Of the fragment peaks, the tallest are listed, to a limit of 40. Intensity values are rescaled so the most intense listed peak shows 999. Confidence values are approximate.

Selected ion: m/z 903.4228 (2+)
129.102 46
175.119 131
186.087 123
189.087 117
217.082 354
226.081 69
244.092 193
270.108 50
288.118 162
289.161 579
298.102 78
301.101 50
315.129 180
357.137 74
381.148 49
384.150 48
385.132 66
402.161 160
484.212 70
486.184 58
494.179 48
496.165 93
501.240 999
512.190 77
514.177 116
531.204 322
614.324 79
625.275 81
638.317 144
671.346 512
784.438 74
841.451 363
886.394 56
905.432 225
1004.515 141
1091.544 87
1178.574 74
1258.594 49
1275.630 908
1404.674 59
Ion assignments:
y1 175.12
y2 289.16
y4 501.24
y5 614.32
y6 671.35
y8 841.45
y9 1004.52
y10 1091.54
y11 1178.57
y12 1275.63
y12^2 638.32
y13 1404.67
b2 217.08
b3 288.12
b4 402.16
b5 531.20
y4-NH3 484.21
y12-NH3 1258.59
b3-H2O 270.11
b4-H2O 384.15
b4-NH3 385.13
b5-NH3 514.18
a2 189.09
int(AN) 186.09
int(NE-H2O) 226.08
int(NE) 244.09
int(EAN) 315.13
Best hit: SEANEPSSYGIGLPDNR (secure)
Mods: none
Explained intensity: 86%
Cleavages seen: 13 of 16
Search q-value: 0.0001
Protein: Serine/threonine protein phosphatase 2A 57 kDa regulatory subunit B' beta isoform (B'BETA, O04376)
Organism: Arabidopsis thaliana

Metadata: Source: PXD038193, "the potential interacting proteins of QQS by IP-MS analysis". The biological material was derived from Arabidopsis thaliana. Sample details: material: anthers; time: flower stage 12-15; genotype: QQS overexpression (35S:QQS-Flag); extract: anti-FLAG immunoprecipitation. Proteolysis: trypsin. The instrument in this experiment was LTQ; ions were fragmented by HCD.